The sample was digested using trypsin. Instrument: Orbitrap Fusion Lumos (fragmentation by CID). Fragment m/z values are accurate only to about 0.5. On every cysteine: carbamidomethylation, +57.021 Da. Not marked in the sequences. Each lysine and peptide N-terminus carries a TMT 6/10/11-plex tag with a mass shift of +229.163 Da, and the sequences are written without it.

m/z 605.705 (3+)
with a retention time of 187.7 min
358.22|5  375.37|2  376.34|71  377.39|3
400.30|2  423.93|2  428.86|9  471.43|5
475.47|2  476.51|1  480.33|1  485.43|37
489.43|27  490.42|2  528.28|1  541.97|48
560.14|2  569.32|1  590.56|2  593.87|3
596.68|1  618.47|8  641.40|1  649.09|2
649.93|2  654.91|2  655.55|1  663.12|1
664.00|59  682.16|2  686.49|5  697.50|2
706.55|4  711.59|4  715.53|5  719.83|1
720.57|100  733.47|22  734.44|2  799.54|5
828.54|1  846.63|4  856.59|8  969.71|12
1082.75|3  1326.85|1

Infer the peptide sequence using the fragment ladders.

Charge 3+ and m/z 605.705 put the neutral mass of the precursor at 1814.093 Da.

Series: y; read from: C-terminus; start: water plus a proton (19.018):
y1 376.34: +357.32 = K(+229.16)
y2 489.43: +113.09 = L/I
y3 618.47: +129.04 = E
y4 733.47: +115.00 = D
y5 846.63: +113.16 = L/I
Step from the final y ion to the whole peptide (MH+): 968.47 = an unresolved gap

The b ladder begins at 1.007 (a proton) and is read from the N-terminus:
b2 400.30: +399.29 = a gap that may be A + V, or G + L/I, after taking off the terminal +229.16 (this step gives no order)
b? 686.49: +286.19 = an unresolved gap
b? 799.54: +113.05 = L/I
b? 856.59: +57.05 = G
b? 969.71: +113.12 = L/I
b? 1082.75: +113.04 = L/I
b? 1326.85: +244.10 = a gap that may be D + E, or F + P, or L/I + M, or M(+15.99) + P (this step gives no order)
Delta mass, final b ion to full peptide (MH+ minus water): 470.24 = a gap that may be K(+229.16) + L/I (this step gives no order)

Putting the steps together: [gap 399.29][gap 286.19]LGLLDELK. This is not a full sequence. L is written for L/I.

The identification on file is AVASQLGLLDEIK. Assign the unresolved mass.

The gap of 399.29 is [TMT6plex]-AV, calculated 399.268.
The gap of 286.19 is ASQ, calculated 286.128.
Whole peptide: calculated 1814.092 Da, measured 1814.093.

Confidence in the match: very strong, 99%
Interpreted peaks:
376.34	y1
489.43	y2
618.47	y3
733.47	y4
846.63	y5
423.93	y5^2
400.30	b2
686.49	b5
799.54	b6
856.59	b7
428.86	b7^2
969.71	b8
485.43	b8^2
1082.75	b9
541.97	b9^2
1326.85	b11
664.00	b11^2
720.57	b12^2
715.53	y4-H2O
590.56	b10-H2O^2
654.91	b11-H2O^2
711.59	b12-H2O^2
377.39	y1 iso1
490.42	y2 iso1
734.44	y4 iso1